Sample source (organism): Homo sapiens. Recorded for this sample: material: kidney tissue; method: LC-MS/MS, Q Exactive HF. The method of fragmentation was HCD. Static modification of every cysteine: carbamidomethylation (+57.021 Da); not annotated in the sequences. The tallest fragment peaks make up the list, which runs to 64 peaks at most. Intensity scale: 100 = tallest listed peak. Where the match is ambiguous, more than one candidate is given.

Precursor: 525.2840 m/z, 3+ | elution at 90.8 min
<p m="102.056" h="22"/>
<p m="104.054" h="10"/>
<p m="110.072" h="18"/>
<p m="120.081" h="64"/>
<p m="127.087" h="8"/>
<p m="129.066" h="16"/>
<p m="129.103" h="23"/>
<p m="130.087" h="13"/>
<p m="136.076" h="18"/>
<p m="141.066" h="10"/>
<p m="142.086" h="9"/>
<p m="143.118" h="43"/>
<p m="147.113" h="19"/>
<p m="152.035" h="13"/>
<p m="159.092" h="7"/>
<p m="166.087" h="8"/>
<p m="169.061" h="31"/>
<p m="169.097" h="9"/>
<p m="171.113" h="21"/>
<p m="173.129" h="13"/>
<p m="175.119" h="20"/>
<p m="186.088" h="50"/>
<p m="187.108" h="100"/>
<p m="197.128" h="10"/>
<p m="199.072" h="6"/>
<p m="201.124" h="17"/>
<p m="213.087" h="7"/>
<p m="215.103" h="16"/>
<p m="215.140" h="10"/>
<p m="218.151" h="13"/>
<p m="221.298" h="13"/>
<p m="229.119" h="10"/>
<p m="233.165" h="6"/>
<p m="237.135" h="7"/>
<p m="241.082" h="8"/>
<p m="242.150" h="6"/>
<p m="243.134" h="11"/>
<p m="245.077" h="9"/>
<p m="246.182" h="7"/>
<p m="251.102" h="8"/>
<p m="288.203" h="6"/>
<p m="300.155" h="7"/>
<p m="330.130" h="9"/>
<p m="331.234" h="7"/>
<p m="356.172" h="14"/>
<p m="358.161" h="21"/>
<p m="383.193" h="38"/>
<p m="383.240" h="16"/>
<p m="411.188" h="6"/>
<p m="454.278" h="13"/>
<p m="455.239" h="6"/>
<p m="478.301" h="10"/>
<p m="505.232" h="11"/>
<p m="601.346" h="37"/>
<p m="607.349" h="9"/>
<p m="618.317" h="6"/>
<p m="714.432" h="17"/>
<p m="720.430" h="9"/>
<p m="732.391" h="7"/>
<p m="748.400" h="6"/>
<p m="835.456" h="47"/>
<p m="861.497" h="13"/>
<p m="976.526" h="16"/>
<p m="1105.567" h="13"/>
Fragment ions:
- 147.113: y1
- 246.182: y2
- 383.240: y3
- 454.278: y4
- 601.346: y5
- 714.432: y6
- 861.497: y7
- 976.526: y8
- 1105.567: y9
- 186.088: b2
- 129.103: y1-H2O
- 130.087: y1-NH3
- 169.061: b2-NH3
- 300.155: internal GLE
- 356.172: internal FAH
- 358.161: internal LED
- 455.239: internal FAHV
- 505.232: internal LEDF
- 102.056: immonium E
- 110.072: immonium H
- 120.081: immonium F
Leading candidate: GQIGLEDFIFAHVK
Estimated confidence: 0.75
Runners-up: GQLGLEDFIFAHVK (0.20)